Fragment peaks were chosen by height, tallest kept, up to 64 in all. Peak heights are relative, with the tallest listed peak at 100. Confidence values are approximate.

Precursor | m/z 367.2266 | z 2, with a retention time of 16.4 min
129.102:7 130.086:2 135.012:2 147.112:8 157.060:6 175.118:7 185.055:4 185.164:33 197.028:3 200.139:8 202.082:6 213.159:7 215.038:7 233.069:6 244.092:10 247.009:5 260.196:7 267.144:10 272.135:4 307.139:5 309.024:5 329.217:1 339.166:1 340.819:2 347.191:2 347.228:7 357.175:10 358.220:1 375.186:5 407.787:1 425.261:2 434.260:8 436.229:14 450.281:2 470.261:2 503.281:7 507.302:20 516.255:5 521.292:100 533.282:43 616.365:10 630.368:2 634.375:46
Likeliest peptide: VLSSSIK - toss-up / VISSSLK - toss-up
Explained peaks (top candidate): 147.112: y1, 260.196: y2, 347.228: y3, 434.260: y4, 521.292: y5, 634.375: y6, 213.159: b2, 129.102: y1-H2O, 130.086: y1-NH3, 329.217: y3-H2O, 503.281: y5-H2O, 616.365: y6-H2O, 185.164: a2, 358.220: prec-H2O++, 375.186: internal-LSSS

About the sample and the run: Sample from Spironucleus salmonicida. Sample details: extract: native anti-HA co-immunoprecipitation eluate. Enzyme: trypsin. MS/MS acquired on Orbitrap Fusion Lumos.